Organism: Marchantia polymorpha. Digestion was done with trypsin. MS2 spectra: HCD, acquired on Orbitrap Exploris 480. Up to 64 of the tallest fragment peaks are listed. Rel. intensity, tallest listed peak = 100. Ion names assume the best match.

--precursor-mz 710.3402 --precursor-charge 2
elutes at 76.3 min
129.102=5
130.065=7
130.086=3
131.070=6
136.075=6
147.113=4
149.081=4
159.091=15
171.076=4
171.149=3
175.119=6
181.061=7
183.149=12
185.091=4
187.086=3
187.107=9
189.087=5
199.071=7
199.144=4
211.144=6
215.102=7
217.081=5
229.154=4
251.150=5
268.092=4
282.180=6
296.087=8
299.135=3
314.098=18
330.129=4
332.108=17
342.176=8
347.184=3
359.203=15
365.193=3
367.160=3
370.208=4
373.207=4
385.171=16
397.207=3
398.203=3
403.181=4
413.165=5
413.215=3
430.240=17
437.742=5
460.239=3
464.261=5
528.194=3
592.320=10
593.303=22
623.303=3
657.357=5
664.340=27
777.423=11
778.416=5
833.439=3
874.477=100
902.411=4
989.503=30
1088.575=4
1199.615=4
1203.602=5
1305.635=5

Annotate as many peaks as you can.
y(1) +R: 175.119
y(3) +PS: 359.203
y(4) +A: 430.240
y(5) +Y: 593.303
y(6) +A: 664.340
y(7) +L: 777.423
y(8) +P: 874.477
y(8)^2: 437.742
y(9) +D: 989.503
y(10) +V: 1088.575
y(11) +D: 1203.602
b(2) +ES: 217.081
b(3) +D: 332.108
y(3)-NH3: 342.176
y(4)-NH3: 413.215
b(2)-H2O: 199.071
b(3)-H2O: 314.098
b(4)-H2O: 413.165
b(5)-H2O: 528.194
a(2): 189.087
internal PL-CO: 183.149
internal PS: 185.091
internal DV-CO: 187.107
internal PL: 211.144
internal DV: 215.102
internal PLA: 282.180
internal DVD: 330.129
internal DPLA: 397.207
Y immonium: 136.075

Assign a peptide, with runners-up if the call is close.
* ESDVDPLAYAPSR (secure)

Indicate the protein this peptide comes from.
Clp R domain-containing protein (AXG93_2528s1600, A0A176WPN8), residues 994 to 1006.

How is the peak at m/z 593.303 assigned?
At m/z 593.303 the ion is y(5), which denotes the last 5 residues (YAPSR), charge 1+.

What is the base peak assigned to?
What appears at m/z 874.477 is y(8), namely the last 8 residues (PLAYAPSR), charge 1+.

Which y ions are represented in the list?
y1, y3, y4, y5, y6, y7, y8, y9, y10 and y11.